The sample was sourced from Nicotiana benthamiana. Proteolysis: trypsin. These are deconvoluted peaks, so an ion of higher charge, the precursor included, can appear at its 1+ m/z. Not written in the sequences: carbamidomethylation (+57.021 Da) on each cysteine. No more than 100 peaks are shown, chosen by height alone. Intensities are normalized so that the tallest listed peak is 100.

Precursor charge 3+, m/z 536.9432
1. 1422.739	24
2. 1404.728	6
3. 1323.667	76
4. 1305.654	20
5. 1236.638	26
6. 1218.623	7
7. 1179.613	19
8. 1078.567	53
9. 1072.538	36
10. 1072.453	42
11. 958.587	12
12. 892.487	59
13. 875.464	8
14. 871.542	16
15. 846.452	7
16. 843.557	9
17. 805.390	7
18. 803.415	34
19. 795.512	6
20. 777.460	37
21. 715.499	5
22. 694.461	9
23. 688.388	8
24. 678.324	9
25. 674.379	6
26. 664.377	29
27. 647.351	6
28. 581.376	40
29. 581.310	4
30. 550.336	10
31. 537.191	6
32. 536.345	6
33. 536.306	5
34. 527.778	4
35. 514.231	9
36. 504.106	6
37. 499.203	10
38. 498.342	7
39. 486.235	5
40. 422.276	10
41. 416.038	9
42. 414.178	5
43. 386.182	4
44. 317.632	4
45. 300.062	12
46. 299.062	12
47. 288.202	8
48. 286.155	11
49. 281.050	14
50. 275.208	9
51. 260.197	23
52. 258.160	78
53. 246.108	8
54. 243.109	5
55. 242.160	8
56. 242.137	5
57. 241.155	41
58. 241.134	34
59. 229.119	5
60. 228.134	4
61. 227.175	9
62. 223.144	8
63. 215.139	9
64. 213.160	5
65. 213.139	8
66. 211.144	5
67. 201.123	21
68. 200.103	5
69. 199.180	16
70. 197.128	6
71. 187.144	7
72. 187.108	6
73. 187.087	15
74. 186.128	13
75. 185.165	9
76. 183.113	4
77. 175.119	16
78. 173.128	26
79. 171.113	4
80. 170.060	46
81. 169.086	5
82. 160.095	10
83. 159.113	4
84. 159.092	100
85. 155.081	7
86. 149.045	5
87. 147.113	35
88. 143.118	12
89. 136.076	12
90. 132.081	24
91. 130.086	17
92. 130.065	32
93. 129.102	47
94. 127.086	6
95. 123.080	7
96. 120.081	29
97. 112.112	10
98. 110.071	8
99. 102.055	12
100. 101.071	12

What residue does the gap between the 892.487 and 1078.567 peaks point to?
With a residue mass of 186.079, tryptophan (W) matches the gap of 186.080.

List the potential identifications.
WVSGTWDLNQFKK (prob. 99%)

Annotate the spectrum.
ion	m/z
imm(Q)	101.071
imm(F)	120.081
y1-H2O	129.102
y1-NH3	130.086
y1	147.113
imm(W)	159.092
int(VS-CO)	159.113
imm(W) isotope	160.095
int(VS)	187.108
int(DL-CO)	201.123
int(LN)	228.134
int(DL)	229.119
int(NQ)	243.109
int(SGT)	246.108
a2	258.160
y2	275.208
b2	286.155
y3	422.276
y4	550.336
y9-H2O++	581.310
y5-NH3	647.351
y5	664.377
y6	777.460
y7-NH3	875.464
y7	892.487
y8	1078.567
y9	1179.613
y10-H2O	1218.623
y10	1236.638
y11-H2O	1305.654
y11	1323.667
y12-H2O	1404.728
y12	1422.739